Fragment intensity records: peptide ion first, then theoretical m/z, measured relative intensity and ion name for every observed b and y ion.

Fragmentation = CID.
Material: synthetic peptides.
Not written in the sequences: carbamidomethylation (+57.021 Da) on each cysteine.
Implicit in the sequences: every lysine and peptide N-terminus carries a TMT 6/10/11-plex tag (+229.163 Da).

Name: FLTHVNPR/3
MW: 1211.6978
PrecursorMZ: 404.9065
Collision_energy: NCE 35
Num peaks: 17
175.119 40 y1
243.145 20 y4²⁺
272.172 100 y2
311.675 290 y5²⁺
362.198 50 y6²⁺
364.718 410 b4²⁺
377.239 180 b1
386.215 999 y3
414.252 50 b5²⁺
418.741 20 y7²⁺
471.274 120 b6²⁺
485.283 759 y4
490.323 150 b2
519.800 20 b7²⁺
591.370 380 b3
622.342 80 y5
728.429 60 b4

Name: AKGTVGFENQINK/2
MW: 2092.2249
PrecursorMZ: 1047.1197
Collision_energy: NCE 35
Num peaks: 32
301.207 10 b1
376.276 310 y1
490.319 609 y2
560.350 50 b7²⁺
561.311 20 y7²⁺
603.403 270 y3
624.871 40 b8²⁺
658.465 490 b2
681.893 120 b9²⁺
715.487 220 b3
731.461 220 y4
745.922 370 b10²⁺
802.464 110 b11²⁺
816.534 420 b4
845.504 769 y5
859.486 200 b12²⁺
897.020 959 y12²⁺
915.603 649 b5
972.624 290 b6
974.547 290 y6
1119.693 280 b7
1121.615 270 y7
1178.637 999 y8
1248.735 639 b8
1277.705 300 y9
1362.778 240 b9
1378.753 150 y10
1435.774 539 y11
1490.837 450 b10
1603.921 420 b11
1717.964 310 b12
1793.032 110 y12

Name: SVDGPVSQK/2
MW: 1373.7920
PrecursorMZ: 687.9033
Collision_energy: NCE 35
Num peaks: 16
317.202 50 b1
376.276 250 y1
416.271 70 b2
422.758 20 y6²⁺
504.334 100 y2
529.806 50 y8²⁺
531.298 999 b3
588.319 110 b4
591.366 170 y3
784.440 80 b6
787.488 90 y5
844.509 969 y6
871.472 30 b7
959.536 100 y7
999.531 60 b8
1058.604 50 y8

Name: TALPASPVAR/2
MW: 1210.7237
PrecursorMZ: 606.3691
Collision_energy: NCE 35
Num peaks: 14
175.119 30 y1
331.218 140 b1
402.255 390 b2
442.277 50 y4
515.339 689 b3
529.309 30 y5
600.346 10 y6
683.429 100 b5
697.399 999 y7
770.461 250 b6
810.483 210 y8
881.520 280 y9
966.582 100 b8
1037.619 120 b9

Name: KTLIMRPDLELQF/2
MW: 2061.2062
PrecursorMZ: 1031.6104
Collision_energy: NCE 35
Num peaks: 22
587.428 120 b1
601.396 50 b6²⁺
649.923 20 b7²⁺
688.476 40 b2
707.436 999 b8²⁺
764.383 120 y6
801.560 90 b3
828.500 500 b10²⁺
861.435 30 y7
885.042 250 b11²⁺
914.644 100 b4
949.071 639 b12²⁺
1017.536 20 y8
1045.684 50 b5
1148.577 60 y9
1201.786 50 b6
1261.661 40 y10
1374.745 40 y11
1413.865 30 b8
1475.793 90 y12
1655.992 20 b10
1769.076 10 b11

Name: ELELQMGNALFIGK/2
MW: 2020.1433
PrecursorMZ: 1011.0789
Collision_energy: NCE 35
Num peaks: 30
359.213 430 b1
376.276 999 y1
433.297 40 y2
472.297 430 b2
546.381 729 y3
590.341 20 y9²⁺
601.339 659 b3
654.371 40 y10²⁺
693.450 20 y4
714.424 30 b4
775.434 40 y12²⁺
806.534 40 y5
831.976 70 y13²⁺
842.482 50 b5
877.571 140 y6
973.523 190 b6
991.614 30 y7
1030.544 80 b7
1048.635 50 y8
1144.587 70 b8
1179.676 10 y9
1215.624 210 b9
1307.734 110 y10
1328.708 20 b10
1420.818 779 y11
1475.777 430 b11
1549.861 370 y12
1588.861 20 b12
1645.882 559 b13
1662.945 380 y13

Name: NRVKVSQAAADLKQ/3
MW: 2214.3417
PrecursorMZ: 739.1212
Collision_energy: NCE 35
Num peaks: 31
344.213 10 b1
478.824 40 b4²⁺
500.314 20 b2
504.334 70 y2
528.358 40 b5²⁺
571.874 30 b6²⁺
580.827 20 y9²⁺
599.383 20 b3
617.418 380 y3
630.361 10 y10²⁺
635.903 200 b7²⁺
671.422 260 b8²⁺
706.941 350 b9²⁺
732.445 30 y4
742.459 30 b10²⁺
799.973 999 b11²⁺
803.482 110 y5
808.990 30 y11²⁺
856.515 120 b12²⁺
858.525 50 y12²⁺
874.520 90 y6
936.575 10 y13²⁺
945.557 70 y7
956.641 60 b4
1035.144 30 b13²⁺
1055.709 20 b5
1073.615 10 y8
1142.741 10 b6
1160.647 30 y9
1259.716 10 y10
1598.938 20 b11

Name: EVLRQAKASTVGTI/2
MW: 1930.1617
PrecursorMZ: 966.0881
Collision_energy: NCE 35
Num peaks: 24
359.213 43 b1
458.281 58 b2
571.365 58 b3
642.414 232 b7²⁺
648.356 43 y7
677.932 391 b8²⁺
680.909 116 y11²⁺
721.448 275 b9²⁺
727.466 72 b4
737.451 72 y12²⁺
771.972 753 b10²⁺
786.985 492 y13²⁺
821.506 927 b11²⁺
850.017 608 b12²⁺
855.525 188 b5
900.541 999 b13²⁺
926.562 174 b6
1005.614 43 y8
1076.651 43 y9
1204.710 58 y10
1283.820 43 b7
1360.811 58 y11
1441.889 29 b9
1572.964 43 y13

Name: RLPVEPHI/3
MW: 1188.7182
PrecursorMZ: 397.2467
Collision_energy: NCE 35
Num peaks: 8
132.102 42 y1
193.639 14 b1²⁺
269.161 42 y2
348.242 70 b4²⁺
366.214 253 y3
412.763 999 b5²⁺
461.290 366 b6²⁺
529.819 886 b7²⁺

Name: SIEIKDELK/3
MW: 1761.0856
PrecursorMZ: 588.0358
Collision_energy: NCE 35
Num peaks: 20
188.642 10 y1²⁺
317.202 70 b1
376.276 270 y1
430.286 50 b2
489.360 210 y2
515.339 130 b5²⁺
545.847 80 y5²⁺
559.329 260 b3
572.853 999 b6²⁺
602.389 280 y6²⁺
618.402 370 y3
637.374 300 b7²⁺
666.911 130 y7²⁺
672.413 50 b4
693.916 120 b8²⁺
723.453 170 y8²⁺
733.429 100 y4
1090.687 10 y5
1144.698 20 b6
1273.740 10 b7

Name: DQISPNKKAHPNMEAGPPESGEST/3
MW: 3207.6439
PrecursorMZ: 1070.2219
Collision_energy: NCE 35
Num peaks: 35
345.197 70 b1
473.256 40 b2
480.194 10 y5
586.340 40 b3
673.372 50 b4
706.289 40 y7
799.995 110 b8²⁺
803.342 430 y8
835.514 220 b9²⁺
860.363 150 y9
884.468 50 b6
904.043 999 b10²⁺
931.400 100 y10
952.570 80 b11²⁺
984.470 30 y17²⁺
1009.591 120 b12²⁺
1060.443 10 y11
1075.111 50 b13²⁺
1139.633 380 b14²⁺
1163.099 10 y18²⁺
1175.151 410 b15²⁺
1191.483 20 y12
1203.662 619 b16²⁺
1252.188 40 b17²⁺
1268.647 90 y20²⁺
1312.163 100 y21²⁺
1365.236 80 b19²⁺
1368.705 20 y22²⁺
1402.579 180 y14
1408.752 30 b20²⁺
1432.734 70 y23²⁺
1501.784 20 b22²⁺
1539.638 20 y15
1598.983 20 b8
1670.020 10 b9